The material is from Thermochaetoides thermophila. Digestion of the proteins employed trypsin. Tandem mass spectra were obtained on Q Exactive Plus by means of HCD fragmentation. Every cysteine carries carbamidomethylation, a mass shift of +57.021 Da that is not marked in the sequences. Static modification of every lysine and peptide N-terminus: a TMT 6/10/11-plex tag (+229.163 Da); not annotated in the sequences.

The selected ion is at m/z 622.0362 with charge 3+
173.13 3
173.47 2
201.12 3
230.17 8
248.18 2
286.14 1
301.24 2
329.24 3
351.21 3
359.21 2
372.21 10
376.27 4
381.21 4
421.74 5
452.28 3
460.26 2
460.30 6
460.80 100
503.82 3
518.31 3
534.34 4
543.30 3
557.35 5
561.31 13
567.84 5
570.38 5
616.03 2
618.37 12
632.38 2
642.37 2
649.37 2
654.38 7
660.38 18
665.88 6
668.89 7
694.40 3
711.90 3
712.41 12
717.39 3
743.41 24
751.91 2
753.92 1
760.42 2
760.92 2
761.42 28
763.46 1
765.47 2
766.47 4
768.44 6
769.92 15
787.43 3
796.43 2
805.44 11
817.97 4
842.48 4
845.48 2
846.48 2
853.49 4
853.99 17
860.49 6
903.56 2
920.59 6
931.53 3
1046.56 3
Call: VLDTAEKDASK (prob. 0.90)
Molecular formula: C73[13C]12H145N16[15N]3O26
Calculated mass: 1863.0922 Da
Precursor mass error: -2.9 ppm
Fragment annotation:
mz,ion
376.27,y1
534.34,y3
649.37,y4
503.82,y5++
654.38,y8++
711.90,y9++
768.44,y10++
329.24,b1
557.35,b3
665.88,b8++
301.24,a1
616.03,precursor-H2O+++
230.17,intact tag